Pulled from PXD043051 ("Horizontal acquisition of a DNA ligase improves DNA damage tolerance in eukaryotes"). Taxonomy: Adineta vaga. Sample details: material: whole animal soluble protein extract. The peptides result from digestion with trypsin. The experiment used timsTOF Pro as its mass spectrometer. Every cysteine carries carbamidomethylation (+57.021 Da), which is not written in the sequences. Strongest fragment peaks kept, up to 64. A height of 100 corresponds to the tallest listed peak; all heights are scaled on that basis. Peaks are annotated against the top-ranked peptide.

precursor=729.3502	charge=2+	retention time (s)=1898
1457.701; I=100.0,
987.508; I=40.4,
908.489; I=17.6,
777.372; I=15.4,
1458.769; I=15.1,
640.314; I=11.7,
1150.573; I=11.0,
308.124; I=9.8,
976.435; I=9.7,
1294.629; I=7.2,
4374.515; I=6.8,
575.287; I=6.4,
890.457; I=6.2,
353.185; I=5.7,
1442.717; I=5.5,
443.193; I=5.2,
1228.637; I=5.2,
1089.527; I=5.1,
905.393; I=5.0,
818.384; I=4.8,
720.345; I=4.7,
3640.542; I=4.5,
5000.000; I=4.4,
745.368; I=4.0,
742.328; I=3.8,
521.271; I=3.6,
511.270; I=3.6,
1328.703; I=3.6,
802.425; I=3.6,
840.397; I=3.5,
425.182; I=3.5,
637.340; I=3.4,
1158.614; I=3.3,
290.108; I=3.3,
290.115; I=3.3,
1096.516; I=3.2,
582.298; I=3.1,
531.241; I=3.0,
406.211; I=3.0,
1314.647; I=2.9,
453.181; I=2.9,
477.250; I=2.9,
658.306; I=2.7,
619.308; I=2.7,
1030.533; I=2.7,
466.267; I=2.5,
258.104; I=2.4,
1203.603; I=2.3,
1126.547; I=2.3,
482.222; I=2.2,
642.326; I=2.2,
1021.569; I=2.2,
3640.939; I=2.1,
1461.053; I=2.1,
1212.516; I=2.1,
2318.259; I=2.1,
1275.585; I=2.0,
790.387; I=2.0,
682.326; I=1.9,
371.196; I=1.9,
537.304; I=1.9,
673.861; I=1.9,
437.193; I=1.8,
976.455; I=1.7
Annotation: b(3)-H2O = 290.115, b(3) = 308.124, y(3) = 406.211, b(4)-H2O = 453.181, y(4) = 477.250, b(8)-H2O 2+ = 482.222, internal YPIH = 511.270, y(10) 2+ = 619.308, y(5) = 640.314, p-H2O 2+ = 720.345, y(6) = 777.372, a(7) = 790.387, b(7) = 818.384, y(7) = 890.457, y(8) = 987.508, y(9) = 1150.573, b(10) = 1212.516, y(11) = 1294.629
What it could be:
1. YGSYPIHYACVK | 0.99
PTMs: only the fixed ones
Formula: C68H96N16O18S
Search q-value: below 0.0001
Observed mass: 1456.686 Da